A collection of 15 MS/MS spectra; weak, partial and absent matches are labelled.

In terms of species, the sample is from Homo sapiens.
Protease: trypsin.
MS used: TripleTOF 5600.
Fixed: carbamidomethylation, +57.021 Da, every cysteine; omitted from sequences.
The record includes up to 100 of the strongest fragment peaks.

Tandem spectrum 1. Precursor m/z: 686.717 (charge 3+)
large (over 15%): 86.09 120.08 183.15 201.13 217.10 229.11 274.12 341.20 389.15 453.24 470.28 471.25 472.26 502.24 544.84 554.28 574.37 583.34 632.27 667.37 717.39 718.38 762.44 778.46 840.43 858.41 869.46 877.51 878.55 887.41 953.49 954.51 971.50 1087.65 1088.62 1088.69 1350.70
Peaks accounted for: y(7) at 778.46; y(8) at 877.51; y(10) at 1087.65; b(5) at 583.34; b(7) at 858.41; b(8) at 971.50; b(4)-NH3 at 453.24; b(8)-H2O at 953.49; int. LC at 274.12; L/I immonium at 86.09; F immonium at 120.08
Peptide candidates: {"QLDLLCDIPLVGFINSLK": 0.90}
Mods: only the fixed ones
Intensity explained: 43%
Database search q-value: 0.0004
Residues whose order the peaks leave open: Q1-L5, C6-D7, P9-L10, G12-K18

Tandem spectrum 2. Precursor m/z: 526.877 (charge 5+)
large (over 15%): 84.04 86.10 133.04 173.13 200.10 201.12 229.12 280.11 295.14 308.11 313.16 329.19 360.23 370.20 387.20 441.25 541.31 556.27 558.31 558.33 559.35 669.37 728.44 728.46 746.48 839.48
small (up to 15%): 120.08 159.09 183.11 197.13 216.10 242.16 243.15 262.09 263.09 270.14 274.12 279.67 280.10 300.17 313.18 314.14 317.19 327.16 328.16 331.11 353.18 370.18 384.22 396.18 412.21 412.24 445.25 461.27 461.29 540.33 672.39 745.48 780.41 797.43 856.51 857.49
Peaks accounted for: y(3) at 360.23; y(4) at 461.27; y(5) at 558.33; y(7) at 728.44; b(2) at 229.12; b(5) at 556.27; b(6) at 669.37; a(2) at 201.12; int. IAQQ at 441.25; Q-NH3 immonium at 84.04; L/I immonium at 86.10; C(cam) immonium at 133.04
Peptide candidates: {"DIAQQLQATCTSLGSSIQGLPTNVK": 0.90}
Mods: only the fixed ones
Intensity explained: 40%
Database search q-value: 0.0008
Residues whose order the peaks leave open: D1-I2, A3-Q5, Q7-Q18, G19-L20, N23-K25

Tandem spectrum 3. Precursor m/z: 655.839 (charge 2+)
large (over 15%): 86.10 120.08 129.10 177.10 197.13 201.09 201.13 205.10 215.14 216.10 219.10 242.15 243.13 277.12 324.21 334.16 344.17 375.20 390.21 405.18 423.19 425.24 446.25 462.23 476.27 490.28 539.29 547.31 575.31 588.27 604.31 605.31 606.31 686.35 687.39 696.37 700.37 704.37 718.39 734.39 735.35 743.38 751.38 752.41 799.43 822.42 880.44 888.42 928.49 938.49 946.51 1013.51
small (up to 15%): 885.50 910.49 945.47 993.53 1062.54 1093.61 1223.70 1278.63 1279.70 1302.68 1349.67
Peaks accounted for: no ion series assigned
Peptide candidates: no confident match

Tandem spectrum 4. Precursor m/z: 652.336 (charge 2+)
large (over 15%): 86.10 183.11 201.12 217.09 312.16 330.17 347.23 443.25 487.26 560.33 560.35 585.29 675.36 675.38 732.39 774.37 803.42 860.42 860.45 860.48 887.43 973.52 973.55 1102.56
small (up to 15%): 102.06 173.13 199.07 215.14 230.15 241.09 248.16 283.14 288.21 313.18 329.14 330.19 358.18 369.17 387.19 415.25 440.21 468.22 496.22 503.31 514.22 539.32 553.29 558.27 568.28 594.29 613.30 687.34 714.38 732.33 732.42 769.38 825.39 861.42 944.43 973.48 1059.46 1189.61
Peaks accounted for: y(2) at 248.16; y(7) at 861.42; b(2) at 215.14; b(3) at 330.17; b(4) at 443.25; y(2)-H2O at 230.15; b(3)-H2O at 312.16; L/I immonium at 86.10
Peptide candidates: {"TIDLCNNPKTK": 0.30}

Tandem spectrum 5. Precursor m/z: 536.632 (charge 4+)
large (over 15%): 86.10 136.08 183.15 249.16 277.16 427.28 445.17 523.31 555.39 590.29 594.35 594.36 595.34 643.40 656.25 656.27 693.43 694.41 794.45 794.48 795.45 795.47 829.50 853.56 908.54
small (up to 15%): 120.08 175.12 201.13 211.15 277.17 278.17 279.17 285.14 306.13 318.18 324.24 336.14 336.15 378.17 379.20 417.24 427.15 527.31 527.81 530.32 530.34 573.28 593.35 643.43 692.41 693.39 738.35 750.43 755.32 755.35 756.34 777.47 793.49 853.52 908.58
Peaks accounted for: no ion series assigned
Peptide candidates: none found

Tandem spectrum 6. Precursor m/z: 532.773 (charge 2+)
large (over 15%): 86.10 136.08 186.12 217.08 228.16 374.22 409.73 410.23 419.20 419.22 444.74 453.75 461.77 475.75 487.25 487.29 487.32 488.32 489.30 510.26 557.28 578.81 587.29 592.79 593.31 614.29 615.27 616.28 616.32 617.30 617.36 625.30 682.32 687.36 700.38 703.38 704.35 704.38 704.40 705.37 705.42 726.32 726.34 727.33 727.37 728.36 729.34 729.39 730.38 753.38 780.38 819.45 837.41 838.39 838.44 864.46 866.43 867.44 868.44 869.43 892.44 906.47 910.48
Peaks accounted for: no ion series assigned
Peptide candidates: no peptide assigned

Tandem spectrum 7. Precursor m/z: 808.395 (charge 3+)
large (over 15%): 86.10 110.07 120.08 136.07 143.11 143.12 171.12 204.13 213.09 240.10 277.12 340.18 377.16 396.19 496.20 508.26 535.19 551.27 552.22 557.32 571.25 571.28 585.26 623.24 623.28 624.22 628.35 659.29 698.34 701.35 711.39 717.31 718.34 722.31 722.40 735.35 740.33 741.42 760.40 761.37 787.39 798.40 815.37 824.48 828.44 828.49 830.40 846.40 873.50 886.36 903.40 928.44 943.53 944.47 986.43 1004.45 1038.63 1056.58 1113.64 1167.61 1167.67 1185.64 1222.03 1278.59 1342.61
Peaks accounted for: no ion series assigned
Peptide candidates: no peptide assigned

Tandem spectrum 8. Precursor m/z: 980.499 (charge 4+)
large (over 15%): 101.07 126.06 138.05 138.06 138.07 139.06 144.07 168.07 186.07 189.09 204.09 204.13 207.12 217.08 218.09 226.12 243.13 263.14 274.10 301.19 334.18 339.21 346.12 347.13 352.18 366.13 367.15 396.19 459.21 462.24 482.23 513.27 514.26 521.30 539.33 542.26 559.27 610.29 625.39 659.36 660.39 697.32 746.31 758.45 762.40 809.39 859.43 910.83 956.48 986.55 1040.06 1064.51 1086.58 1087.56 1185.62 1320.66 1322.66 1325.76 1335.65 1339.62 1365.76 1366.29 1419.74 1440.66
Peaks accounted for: no ion series assigned
Peptide candidates: no reliable match

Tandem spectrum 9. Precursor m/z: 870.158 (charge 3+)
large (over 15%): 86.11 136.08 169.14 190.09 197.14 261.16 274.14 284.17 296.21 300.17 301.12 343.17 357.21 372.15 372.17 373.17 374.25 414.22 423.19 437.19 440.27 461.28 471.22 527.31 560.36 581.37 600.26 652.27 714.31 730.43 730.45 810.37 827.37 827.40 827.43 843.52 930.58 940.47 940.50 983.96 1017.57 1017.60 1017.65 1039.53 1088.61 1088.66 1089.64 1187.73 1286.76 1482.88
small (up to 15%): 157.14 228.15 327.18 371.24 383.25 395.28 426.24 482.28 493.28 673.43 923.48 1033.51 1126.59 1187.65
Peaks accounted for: no ion series assigned
Peptide candidates: no reliable match

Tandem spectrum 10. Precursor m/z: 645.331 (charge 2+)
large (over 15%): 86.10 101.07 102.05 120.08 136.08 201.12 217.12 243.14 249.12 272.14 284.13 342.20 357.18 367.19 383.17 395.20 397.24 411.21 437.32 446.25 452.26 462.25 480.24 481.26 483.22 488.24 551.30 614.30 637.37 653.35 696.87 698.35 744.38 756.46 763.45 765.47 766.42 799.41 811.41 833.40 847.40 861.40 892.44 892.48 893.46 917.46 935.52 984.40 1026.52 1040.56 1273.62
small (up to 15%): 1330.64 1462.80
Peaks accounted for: y(3) at 395.20; b(2) at 249.12; b(4) at 462.25; F immonium at 120.08; Y immonium at 136.08
Peptide candidates: {"TFGRGGRYYGR": 0.40}

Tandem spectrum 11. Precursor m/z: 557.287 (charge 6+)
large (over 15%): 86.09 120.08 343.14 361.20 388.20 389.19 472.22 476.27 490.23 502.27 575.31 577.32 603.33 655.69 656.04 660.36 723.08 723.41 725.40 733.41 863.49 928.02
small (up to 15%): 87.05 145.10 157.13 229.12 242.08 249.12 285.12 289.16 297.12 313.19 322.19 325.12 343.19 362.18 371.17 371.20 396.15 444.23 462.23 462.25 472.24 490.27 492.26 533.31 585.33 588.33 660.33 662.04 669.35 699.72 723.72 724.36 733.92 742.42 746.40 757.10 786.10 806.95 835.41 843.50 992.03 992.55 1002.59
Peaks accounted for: no ion series assigned
Peptide candidates: no reliable match

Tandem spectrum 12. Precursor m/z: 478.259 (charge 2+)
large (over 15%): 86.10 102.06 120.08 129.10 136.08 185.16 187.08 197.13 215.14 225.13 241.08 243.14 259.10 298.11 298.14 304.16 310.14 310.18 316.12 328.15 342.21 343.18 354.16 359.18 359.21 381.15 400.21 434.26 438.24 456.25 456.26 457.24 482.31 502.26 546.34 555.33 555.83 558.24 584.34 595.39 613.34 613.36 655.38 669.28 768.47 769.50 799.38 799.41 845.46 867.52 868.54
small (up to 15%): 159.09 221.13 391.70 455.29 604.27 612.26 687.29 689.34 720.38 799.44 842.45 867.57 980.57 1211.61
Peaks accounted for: y(2) at 310.18; y(3) at 457.24; y(5) at 613.34; y(6) at 799.41; y(6)^2 at 400.21; b(3) at 343.18; y(6)-NH3^2 at 391.70; a(2) at 129.10; int. GVF at 304.16; F immonium at 120.08; W immonium at 159.09
Peptide candidates: {"GVWGVFYK": 0.50}

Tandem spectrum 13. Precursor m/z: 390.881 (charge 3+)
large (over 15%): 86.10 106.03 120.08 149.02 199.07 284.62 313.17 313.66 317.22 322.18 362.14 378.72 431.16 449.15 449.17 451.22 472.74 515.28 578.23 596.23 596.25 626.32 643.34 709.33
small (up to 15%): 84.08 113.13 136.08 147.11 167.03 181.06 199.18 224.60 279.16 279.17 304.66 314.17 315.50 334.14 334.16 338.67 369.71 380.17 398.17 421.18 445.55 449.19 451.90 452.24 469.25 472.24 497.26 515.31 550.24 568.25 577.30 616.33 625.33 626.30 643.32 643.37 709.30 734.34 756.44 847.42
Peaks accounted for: no ion series assigned
Peptide candidates: no peptide assigned

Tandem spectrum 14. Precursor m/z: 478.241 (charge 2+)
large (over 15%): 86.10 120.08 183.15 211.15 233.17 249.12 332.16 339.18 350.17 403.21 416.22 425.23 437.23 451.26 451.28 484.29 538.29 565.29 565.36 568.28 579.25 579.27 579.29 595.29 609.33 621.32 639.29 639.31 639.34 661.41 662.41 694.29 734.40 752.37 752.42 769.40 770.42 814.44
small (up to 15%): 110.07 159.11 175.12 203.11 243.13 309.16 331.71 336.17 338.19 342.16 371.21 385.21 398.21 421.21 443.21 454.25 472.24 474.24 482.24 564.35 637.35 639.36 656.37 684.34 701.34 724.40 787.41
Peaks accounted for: no ion series assigned
Peptide candidates: unknown

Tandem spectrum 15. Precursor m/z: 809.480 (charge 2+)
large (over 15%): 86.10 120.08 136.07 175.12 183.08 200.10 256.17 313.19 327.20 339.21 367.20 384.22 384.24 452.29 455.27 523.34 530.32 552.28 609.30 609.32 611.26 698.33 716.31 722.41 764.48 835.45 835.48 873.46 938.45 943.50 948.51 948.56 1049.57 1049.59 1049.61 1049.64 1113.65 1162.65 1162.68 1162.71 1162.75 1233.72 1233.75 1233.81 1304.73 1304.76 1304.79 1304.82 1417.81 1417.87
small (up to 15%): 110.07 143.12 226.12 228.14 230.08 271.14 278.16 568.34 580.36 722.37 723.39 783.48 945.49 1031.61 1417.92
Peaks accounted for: no ion series assigned
Peptide candidates: none found